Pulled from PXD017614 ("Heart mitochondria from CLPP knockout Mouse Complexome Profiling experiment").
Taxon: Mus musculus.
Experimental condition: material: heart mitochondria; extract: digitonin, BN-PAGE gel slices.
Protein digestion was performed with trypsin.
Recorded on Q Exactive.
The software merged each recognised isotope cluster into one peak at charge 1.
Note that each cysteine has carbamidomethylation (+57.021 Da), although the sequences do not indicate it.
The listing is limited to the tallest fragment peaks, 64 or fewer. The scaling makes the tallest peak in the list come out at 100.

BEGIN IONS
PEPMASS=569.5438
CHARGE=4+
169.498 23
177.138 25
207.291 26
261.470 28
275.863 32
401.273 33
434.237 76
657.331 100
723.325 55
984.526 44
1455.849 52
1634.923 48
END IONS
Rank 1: REATQAVLDKPETLSSDASTR
Assignment confidence: about even
Annotation: y4 (434.237), b6 (657.331), y7 (723.325), b9 (984.526)